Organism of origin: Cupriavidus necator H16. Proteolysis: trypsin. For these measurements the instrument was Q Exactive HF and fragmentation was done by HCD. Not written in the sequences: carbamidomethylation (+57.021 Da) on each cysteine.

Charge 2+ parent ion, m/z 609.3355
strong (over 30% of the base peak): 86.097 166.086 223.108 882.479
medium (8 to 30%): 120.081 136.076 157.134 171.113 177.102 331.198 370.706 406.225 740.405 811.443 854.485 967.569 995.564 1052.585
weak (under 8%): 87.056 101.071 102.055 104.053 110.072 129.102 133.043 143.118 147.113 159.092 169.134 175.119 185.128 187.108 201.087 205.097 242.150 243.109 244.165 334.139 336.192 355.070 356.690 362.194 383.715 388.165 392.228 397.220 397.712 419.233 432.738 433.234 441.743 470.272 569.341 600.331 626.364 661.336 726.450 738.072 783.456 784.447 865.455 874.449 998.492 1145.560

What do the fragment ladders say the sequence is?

The neutral mass is 1216.656 Da for the 2+ precursor at m/z 609.3355.

y series read C-terminus first; origin at water plus a proton (19.018):
y1 166.086: +147.068 = F
y2 223.108: +57.022 = G
y3 336.192: +113.084 = L/I
MH+ minus the last y ion: 881.47 = an unread stretch

From a start of one proton (1.007), the b ions read from the N-terminal end:
b? 470.272: +469.265 = an unread stretch
b? 569.341: +99.069 = V
b? 626.364: +57.023 = G
b? 740.405: +114.041 = N
b? 811.443: +71.038 = A
b? 882.479: +71.036 = A
b? 995.564: +113.085 = L/I
b? 1052.585: +57.021 = G
MH+ - H2O - last b ion: 147.07 = F

Partial sequence: <469.265>VGNAALGF. Each L may be isoleucine.

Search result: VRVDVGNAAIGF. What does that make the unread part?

The gap of 469.265 is VRVD, calculated 469.265.
Whole peptide: calculated 1216.656 Da, measured 1216.656.

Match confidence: 0.99
Ions assigned:
166.086  y1
223.108  y2
336.192  y3
470.272  b4
569.341  b5
626.364  b6
740.405  b7
370.706  b7^2
811.443  b8
406.225  b8^2
882.479  b9
441.743  b9^2
995.564  b10
1052.585  b11
205.097  y2-18
362.194  b7-17^2
397.220  b8-18^2
397.712  b8-17^2
865.455  b9-17
432.738  b9-18^2
433.234  b9-17^2
854.485  a9
967.569  a10
600.331  precursor-18^2
143.118  internal IG-28
157.134  internal AI-28
171.113  internal IG
185.128  internal AI
242.150  internal AIG
243.109  internal GNA
86.097  L/I immonium
87.056  N immonium
120.081  F immonium